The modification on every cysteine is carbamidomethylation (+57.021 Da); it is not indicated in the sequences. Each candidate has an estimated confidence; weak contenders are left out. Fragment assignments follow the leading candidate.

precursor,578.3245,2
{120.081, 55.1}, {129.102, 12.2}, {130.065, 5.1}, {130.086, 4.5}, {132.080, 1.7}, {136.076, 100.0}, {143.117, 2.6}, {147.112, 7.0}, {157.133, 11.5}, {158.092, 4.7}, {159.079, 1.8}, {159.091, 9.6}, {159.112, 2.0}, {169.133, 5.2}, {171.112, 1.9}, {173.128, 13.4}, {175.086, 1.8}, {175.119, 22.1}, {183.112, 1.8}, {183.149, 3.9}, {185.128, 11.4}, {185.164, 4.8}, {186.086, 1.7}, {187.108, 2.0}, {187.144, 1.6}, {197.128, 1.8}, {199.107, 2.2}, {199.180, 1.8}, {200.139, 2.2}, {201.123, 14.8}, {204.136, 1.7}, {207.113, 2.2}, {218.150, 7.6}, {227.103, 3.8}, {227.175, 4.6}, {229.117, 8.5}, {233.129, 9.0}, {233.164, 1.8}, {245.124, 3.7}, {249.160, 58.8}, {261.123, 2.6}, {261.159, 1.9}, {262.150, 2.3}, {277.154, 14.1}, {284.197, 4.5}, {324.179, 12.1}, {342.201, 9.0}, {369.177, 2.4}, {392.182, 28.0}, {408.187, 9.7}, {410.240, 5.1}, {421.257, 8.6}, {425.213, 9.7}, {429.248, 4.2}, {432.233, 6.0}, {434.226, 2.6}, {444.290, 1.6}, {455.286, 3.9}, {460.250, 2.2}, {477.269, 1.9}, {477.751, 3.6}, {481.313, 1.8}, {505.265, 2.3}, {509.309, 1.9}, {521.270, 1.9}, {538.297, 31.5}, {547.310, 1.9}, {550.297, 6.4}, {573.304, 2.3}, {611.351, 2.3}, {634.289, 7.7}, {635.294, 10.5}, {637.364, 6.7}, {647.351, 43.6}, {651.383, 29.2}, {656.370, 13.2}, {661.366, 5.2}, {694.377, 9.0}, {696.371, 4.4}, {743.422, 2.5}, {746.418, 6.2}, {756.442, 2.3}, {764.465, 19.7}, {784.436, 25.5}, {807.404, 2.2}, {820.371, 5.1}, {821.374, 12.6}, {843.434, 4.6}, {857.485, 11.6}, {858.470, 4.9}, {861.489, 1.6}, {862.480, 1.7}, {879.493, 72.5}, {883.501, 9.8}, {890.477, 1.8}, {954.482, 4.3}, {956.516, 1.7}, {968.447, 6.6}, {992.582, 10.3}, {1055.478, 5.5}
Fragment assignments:
mz,ion
175.119,y1
262.150,y2
425.213,y3
538.297,y4
651.383,y5
764.465,y6
879.493,y7
992.582,y8
277.154,b2
392.182,b3
505.265,b4
158.092,y1-NH3
245.124,y2-NH3
408.187,y3-NH3
521.270,y4-NH3
861.489,y7-H2O
249.160,a2
477.269,a4
199.180,int(LI-CO)
201.123,int(LD-CO)
227.175,int(LI)
229.117,int(LD)
342.201,int(LDL)
455.286,int(LDLI)
136.076,immonium Y
Match: YLDLILYSR, 99%
Mods: none
Monoisotopic mass: 1154.6336 Da
Mass error: +0.8 ppm
Share of listed intensity explained: 49%
Bonds covered: 8 of 8
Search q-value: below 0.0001
From protein: Flagellar associated protein (PTTT1_LOCUS43134, A0A8J9SCN9)
Protein positions: 120-128
Taxon: Phaeodactylum tricornutum
Measured neutral mass: 1154.634 Da
Residues whose order the peaks leave open: none

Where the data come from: The origin of the sample is Phaeodactylum tricornutum. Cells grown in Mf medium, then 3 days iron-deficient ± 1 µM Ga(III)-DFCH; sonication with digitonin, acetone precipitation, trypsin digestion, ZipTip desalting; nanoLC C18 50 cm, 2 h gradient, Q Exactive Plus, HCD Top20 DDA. Sample details: material: cells. Cleavage enzyme: trypsin. Spectrometer: Q Exactive Plus.